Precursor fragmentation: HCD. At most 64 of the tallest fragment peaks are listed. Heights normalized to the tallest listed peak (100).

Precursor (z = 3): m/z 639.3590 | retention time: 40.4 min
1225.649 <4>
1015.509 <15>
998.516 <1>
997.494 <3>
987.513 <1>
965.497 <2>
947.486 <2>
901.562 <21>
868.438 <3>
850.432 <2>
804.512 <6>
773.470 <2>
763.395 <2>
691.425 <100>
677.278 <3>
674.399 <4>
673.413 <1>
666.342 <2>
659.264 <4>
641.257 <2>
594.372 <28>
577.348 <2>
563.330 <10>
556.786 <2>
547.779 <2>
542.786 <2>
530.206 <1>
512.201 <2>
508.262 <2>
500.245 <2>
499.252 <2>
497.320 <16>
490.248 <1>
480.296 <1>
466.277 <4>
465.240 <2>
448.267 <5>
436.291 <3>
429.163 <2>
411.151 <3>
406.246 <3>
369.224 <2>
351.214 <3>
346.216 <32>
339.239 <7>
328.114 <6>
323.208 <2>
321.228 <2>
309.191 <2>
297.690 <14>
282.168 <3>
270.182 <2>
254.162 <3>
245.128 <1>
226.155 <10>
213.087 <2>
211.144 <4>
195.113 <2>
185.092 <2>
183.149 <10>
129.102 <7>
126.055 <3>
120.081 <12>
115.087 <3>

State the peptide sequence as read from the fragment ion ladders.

Neutral precursor mass: 1915.055 Da, from m/z 639.3590 at charge 3+.

Reading from the C-terminal end, the y series starts at water plus a proton (19.018):
y? 497.320: +478.302 = a gap of unknown composition
y? 594.372: +97.052 = P
y? 691.425: +97.053 = P
y? 804.512: +113.087 = L/I
y? 901.562: +97.050 = P
Gap between the last y ion and the whole peptide (MH+): 1014.50 = a gap of unknown composition

In the b series, reading runs from the N-terminus and begins at a proton (1.007):
b2 226.155: +225.148 = maybe K + P; order not shown
b3 339.239: +113.084 = L/I
b4 436.291: +97.052 = P
b6 666.342: +230.051 = a mass that would fit D + D
b8 868.438: +202.096 = maybe A + M, or T + T; order not shown
b9 1015.509: +147.071 = F
b11 1225.649: +210.140 = maybe L/I + P; order not shown

From these steps alone: <gap 225.148>LP<gap 230.051><gap 202.096>FPLPP<gap 478.302>. Mass does not tell L from I, so L stands for either.

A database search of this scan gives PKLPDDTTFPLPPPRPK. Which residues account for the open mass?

225.148 Da is PK, whose residues add up to 225.148.
230.051 Da is DD, whose residues add up to 230.054.
202.096 Da is TT, whose residues add up to 202.095.
478.302 Da is PRPK, whose residues add up to 478.302.
Whole peptide: calculated 1915.057 Da, measured 1915.055.

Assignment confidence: 0.99
Annotation: 120.081 (immonium F) | 129.102 (y1-H2O) | 183.149 (internal-LP-CO) | 185.092 (internal-PD-CO) | 195.113 (internal-PP) | 211.144 (internal-LP) | 213.087 (internal-PD) | 226.155 (b2) | 245.128 (internal-FP) | 254.162 (internal-PR) | 297.690 (y5²⁺) | 321.228 (b3-H2O) | 328.114 (internal-PDD) | 339.239 (b3) | 346.216 (y6²⁺) | 351.214 (internal-PPR) | 429.163 (internal-PDDT) | 436.291 (b4) | 448.267 (internal-PPPR) | 480.296 (y4-NH3) | 497.320 (y4) | 499.252 (b9-H2O²⁺) | 508.262 (b9²⁺) | 530.206 (internal-PDDTT) | 547.779 (b10-H2O²⁺) | 556.786 (b10²⁺) | 577.348 (y5-NH3) | 594.372 (y5) | 666.342 (b6) | 674.399 (y6-NH3) | 677.278 (internal-PDDTTF) | 691.425 (y6) | 804.512 (y7) | 850.432 (b8-H2O) | 868.438 (b8) | 901.562 (y8) | 987.513 (a9) | 997.494 (b9-H2O) | 1015.509 (b9) | 1225.649 (b11)